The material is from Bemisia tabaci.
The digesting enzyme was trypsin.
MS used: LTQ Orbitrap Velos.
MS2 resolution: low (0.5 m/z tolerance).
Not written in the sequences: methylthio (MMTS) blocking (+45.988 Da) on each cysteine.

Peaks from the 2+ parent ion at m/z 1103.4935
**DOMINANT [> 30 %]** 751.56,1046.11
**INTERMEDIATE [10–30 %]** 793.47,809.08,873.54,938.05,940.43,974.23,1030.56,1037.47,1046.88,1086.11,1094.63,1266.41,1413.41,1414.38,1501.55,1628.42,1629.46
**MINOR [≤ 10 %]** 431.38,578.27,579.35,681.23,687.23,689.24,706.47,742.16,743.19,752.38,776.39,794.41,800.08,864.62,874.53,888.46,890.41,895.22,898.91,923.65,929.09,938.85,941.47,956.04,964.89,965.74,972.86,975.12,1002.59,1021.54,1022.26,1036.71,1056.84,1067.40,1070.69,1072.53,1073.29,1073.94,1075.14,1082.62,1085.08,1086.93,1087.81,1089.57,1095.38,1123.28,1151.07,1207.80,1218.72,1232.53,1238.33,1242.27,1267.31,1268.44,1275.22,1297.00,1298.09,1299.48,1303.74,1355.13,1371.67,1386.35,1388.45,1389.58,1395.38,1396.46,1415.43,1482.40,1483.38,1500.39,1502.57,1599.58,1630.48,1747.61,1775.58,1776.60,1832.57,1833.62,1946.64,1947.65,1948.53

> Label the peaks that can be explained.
{"578.27": "y5", "793.47": "y7", "940.43": "y8", "1232.53": "y10", "1388.45": "y11", "1501.55": "y12", "751.56": "y12++", "809.08": "y13++", "873.54": "y14++", "938.05": "y15++", "1046.11": "y17++", "974.23": "b8", "1266.41": "b10", "1413.41": "b11", "1500.39": "b12", "1628.42": "b13", "1775.58": "b14", "1832.57": "b15", "1946.64": "b16", "1030.56": "b17++", "689.24": "y6-NH3", "1599.58": "y13-NH3", "687.23": "b6-H2O", "1395.38": "b11-H2O", "1396.46": "b11-NH3", "1482.40": "b12-H2O", "1483.38": "b12-NH3", "1747.61": "a14", "1094.63": "prec-H2O++", "579.35": "y5 M+1", "794.41": "y7 M+1", "941.47": "y8 M+1", "975.12": "b8 M+1", "1267.31": "b10 M+1", "1389.58": "y11 M+1", "1414.38": "b11 M+1", "1502.57": "y12 M+1", "1629.46": "b13 M+1", "1833.62": "b15 M+1", "1947.65": "b16 M+1"}

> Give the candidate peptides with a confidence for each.
1. DSEEEDLREYFSQFGNIK, probability 0.90

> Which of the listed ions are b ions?
b8, b10, b11, b12, b13, b14, b15, b16 and b17.

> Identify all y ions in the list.
y5, y7, y8, y10, y11, y12, y13, y14, y15 and y17.

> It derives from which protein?
RRM domain-containing protein (BEMITA_LOCUS4688, A0A9P0A6S8), residues 115 to 132.